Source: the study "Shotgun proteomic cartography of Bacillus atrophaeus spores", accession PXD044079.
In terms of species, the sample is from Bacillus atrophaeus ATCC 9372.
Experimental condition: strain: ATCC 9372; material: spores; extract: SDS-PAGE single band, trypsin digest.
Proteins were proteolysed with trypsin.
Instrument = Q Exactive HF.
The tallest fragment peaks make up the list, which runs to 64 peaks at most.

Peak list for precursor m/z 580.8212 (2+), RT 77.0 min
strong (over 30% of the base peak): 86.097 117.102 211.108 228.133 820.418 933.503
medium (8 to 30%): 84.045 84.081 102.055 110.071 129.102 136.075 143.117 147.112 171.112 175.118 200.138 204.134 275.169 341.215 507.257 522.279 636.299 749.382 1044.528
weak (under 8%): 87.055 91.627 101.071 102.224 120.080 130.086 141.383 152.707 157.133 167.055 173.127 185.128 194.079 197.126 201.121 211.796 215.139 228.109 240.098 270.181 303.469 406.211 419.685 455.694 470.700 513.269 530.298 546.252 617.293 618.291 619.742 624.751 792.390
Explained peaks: 84.045: E-H2O immonium, 84.081: K-NH3 immonium, 86.097: L/I immonium, 101.071: Q immonium, 102.055: E immonium, 129.102: y1-H2O, 130.086: y1-NH3, 147.112: y1, 157.133: int. IA-CO, 185.128: int. IA, 200.138: a2, 204.134: y2, 211.108: b2-NH3, 228.133: b2, 275.169: y3, 341.215: b3, 406.211: y4, 507.257: y5, 522.279: y10-H2O^2, 618.291: y6-H2O, 636.299: y6, 749.382: y7, 820.418: y8, 933.503: y9, 1044.528: y10-NH3
Likeliest peptide: VQIALETMAGK
Match probability: 0.99
Share of listed intensity explained: 70%
Bonds covered: 9 of 10
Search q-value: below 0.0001
Protein: Probable endonuclease 4 (nfo, A0ABM5LYV3)
Protein positions: 140-150
Taxon: Bacillus atrophaeus
Precursor neutral mass: 1159.628 Da